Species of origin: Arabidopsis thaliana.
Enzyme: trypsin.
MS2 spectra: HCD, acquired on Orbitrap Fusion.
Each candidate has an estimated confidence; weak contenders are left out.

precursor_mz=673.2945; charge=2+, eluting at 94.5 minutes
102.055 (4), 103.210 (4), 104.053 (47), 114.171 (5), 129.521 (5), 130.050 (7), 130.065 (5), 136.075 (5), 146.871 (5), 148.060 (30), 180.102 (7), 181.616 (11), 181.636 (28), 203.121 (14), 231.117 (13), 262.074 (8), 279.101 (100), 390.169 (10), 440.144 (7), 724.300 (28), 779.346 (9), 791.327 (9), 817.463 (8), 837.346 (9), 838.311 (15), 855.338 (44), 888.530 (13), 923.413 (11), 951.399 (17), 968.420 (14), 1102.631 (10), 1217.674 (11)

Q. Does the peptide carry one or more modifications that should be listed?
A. Yes (oxidation on M2).

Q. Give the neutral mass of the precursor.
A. It is 1344.574 Da, since (m/z − 1.00728) × 2 gives that value.

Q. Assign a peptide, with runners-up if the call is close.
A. LM[+15.9949]EYGNMLVME
Conf.: very strong

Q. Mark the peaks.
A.
  102.06 E immonium
  104.05 M immonium
  130.05 y1-H2O
  136.08 Y immonium
  148.06 y1
  203.12 internal VM-CO
  231.12 internal VM
  279.10 y2
  390.17 b3
  724.30 b6
  838.31 b7-NH3
  855.34 b7
  951.40 b8-NH3
  968.42 b8

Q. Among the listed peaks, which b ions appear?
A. b3, b6, b7 and b8.